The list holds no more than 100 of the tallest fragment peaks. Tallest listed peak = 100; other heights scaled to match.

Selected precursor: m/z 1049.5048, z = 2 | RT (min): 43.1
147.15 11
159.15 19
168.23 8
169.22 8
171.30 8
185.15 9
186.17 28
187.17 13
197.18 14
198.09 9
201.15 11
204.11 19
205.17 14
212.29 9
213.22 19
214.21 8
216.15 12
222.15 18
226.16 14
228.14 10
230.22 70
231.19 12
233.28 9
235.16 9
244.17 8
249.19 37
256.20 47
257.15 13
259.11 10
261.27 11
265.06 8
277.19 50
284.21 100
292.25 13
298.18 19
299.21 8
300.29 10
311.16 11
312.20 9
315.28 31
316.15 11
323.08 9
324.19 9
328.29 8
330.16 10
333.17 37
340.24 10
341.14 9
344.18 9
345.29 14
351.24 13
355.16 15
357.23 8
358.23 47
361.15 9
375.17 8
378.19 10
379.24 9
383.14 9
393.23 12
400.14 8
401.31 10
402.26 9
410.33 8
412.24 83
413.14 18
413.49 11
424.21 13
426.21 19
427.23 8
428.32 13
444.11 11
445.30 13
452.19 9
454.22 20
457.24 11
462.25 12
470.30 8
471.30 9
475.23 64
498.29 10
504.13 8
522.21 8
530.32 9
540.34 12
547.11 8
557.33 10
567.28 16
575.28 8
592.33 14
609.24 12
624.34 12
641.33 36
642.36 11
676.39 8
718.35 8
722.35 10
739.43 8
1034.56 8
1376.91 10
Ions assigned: 230.22 = y2 | 358.23 = y3 | 641.33 = y5 | 277.19 = b2 | 424.21 = b3 | 609.24 = b5 | 722.35 = b6 | 340.24 = y3-H2O | 624.34 = y5-NH3 | 259.11 = b2-H2O | 592.33 = b5-NH3 | 249.19 = a2 | 159.15 = imm W | 642.36 = y5 isotope
Rank 1: FEFGQISQQTYQPWKPN (85%)
Cleavages seen: 7 of 16
Observed mass: 2096.995 Da
Cleavage: one end was not made by the enzyme

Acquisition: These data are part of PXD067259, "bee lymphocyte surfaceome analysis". The sample under study is from Apis mellifera. Sample conditions: material: hemocytes; extract: cell-surface tryptic shaving peptides. Digestion of the proteins employed trypsin. Instrument: Orbitrap Exploris 240, HCD. Low-resolution MS/MS; allow 0.5 m/z on fragment masses.